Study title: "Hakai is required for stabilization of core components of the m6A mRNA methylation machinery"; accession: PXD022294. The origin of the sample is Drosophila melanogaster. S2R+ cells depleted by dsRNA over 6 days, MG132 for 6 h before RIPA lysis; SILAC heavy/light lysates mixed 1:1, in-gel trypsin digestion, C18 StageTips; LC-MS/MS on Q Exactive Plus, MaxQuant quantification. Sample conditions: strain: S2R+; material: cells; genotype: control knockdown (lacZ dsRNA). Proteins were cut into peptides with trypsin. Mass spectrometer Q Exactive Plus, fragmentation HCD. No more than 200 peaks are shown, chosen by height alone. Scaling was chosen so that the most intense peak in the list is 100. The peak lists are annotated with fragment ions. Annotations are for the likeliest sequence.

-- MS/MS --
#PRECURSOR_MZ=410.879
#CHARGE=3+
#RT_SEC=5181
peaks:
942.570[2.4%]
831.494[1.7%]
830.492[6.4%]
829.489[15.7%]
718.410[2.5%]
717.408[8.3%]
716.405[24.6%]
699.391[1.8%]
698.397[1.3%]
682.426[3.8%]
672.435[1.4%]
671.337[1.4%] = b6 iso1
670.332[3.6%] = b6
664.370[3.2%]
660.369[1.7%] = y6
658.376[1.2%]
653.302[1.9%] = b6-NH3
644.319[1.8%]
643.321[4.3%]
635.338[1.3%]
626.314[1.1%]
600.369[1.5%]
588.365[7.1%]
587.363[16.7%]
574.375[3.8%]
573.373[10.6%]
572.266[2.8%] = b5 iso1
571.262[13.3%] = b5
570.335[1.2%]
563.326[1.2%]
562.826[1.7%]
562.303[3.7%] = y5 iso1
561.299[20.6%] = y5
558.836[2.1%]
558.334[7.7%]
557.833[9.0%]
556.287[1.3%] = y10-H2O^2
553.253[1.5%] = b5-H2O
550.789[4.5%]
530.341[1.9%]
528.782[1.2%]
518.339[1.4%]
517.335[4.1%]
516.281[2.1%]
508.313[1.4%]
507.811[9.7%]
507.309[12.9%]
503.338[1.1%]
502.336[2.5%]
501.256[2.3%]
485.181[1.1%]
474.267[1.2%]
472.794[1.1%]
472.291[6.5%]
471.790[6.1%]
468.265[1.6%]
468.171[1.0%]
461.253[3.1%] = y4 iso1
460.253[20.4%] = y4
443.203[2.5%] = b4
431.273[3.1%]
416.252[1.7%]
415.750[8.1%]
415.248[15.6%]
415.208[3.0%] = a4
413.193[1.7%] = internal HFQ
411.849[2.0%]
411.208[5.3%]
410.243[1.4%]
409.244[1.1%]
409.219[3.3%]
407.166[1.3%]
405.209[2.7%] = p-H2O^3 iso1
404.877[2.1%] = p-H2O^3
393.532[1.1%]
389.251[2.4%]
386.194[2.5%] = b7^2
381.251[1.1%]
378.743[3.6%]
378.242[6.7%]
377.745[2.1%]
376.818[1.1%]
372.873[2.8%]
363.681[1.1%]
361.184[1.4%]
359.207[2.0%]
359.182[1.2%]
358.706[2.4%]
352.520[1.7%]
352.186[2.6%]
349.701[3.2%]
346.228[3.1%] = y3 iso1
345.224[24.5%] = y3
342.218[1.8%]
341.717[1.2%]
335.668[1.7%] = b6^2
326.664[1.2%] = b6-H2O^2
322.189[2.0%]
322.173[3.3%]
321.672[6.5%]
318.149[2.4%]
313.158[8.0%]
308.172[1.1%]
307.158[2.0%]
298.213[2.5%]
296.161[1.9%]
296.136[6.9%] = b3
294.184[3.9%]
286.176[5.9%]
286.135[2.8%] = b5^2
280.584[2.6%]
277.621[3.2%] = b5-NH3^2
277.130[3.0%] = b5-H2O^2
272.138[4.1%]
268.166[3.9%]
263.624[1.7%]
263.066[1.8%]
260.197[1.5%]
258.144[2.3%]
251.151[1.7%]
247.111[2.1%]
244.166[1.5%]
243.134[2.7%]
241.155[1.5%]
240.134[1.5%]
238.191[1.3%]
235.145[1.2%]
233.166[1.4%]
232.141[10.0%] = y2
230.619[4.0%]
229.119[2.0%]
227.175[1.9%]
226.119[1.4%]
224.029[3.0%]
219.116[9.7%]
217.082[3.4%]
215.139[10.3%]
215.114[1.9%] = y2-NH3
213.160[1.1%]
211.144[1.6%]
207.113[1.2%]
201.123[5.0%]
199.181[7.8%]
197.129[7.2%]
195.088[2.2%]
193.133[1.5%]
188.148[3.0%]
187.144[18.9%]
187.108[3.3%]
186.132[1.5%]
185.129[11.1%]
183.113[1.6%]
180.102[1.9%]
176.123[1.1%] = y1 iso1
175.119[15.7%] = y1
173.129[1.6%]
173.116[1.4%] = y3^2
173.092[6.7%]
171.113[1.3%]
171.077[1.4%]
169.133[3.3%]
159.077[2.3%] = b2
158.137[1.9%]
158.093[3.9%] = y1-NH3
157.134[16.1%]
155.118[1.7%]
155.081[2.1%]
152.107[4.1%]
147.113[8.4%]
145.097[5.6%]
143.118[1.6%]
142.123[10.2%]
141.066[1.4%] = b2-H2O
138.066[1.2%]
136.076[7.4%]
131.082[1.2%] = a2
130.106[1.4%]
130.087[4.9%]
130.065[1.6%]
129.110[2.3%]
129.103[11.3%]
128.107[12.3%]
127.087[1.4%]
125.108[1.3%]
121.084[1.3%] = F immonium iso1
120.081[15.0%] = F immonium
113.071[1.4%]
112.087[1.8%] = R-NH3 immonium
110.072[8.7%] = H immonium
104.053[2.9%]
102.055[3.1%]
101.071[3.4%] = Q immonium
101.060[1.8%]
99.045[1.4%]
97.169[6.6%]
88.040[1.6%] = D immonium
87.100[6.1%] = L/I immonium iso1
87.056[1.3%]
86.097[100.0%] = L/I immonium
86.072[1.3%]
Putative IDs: {"TGHFQVTDLGR": "99%"}
Modified residues: none
Chemical formula: C53H83N17O17
Theoretical neutral mass: 1229.6153 Da
Share of listed intensity explained: 34%
Cleavages seen: 9 of 10
Observed mass: 1229.615 Da
Likely also present: LTAIIEGVQKR, charge 3, m/z 409.92; its peaks: b2 at 215.14 | b3 at 286.18 | y3 at 431.27 | y4 at 530.34 | y5 at 587.36 | y6 at 716.41 | y7 at 829.49 | y8 at 942.57